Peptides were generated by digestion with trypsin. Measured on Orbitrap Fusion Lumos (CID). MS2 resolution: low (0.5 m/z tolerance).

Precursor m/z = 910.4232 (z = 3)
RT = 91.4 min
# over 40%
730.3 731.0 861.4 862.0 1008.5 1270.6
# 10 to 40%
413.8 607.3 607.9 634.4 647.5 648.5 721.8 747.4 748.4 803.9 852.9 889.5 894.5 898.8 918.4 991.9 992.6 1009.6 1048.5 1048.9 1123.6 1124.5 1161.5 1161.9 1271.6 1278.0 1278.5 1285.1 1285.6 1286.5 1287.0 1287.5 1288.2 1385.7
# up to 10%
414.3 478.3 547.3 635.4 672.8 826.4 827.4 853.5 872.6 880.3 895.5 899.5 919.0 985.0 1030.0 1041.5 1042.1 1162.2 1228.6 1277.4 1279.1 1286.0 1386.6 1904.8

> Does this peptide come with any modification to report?
The answer is yes: a TMTpro tag on the N-terminus and carbamidomethylation on C17.

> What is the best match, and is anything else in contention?
[+304.2071]-RYSDESGNMDFDNFISC[+57.0215]LVR [very high, 99%]

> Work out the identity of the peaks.
413.8: b4++, 478.3: b5++, 547.3: y4+, 607.3: b2-NH3+ or b8++, 634.4: y5+, 635.4: y5+ 13C, 672.8: b9++, 721.8: b10-NH3++ or b10-H2O++, 730.3: b10++, 747.4: y6+, 748.4: y6+ 13C, 803.9: b11++, 826.4: b4+, 852.9: b12-NH3++ or b12-H2O++, 861.4: b12++, 894.5: y7+, 895.5: y7+ 13C, 918.4: b13++, 991.9: b14++, 1008.5: y8+, 1009.6: y8+ 13C, 1048.9: b15++, 1123.6: y9+, 1124.5: y9+ 13C, 1228.6: b18++, 1270.6: y10+, 1271.6: y10+ 13C, 1278.5: b19++, 1385.7: y11+, 1386.6: y11+ 13C

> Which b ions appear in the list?
b4, b5, b9, b10, b11, b12, b13, b14, b15, b18 and b19.

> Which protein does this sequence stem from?
Calpain small subunit 1 (CAPNS1, P04632), residues 216 to 235.

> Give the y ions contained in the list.
y4, y5, y6, y7, y8, y9, y10 and y11.

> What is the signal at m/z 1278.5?
The peak at m/z 1278.5 comes from b19++, that is, the first 19 residues (RYSDESGNMDFDNFISCLV), charge 2+.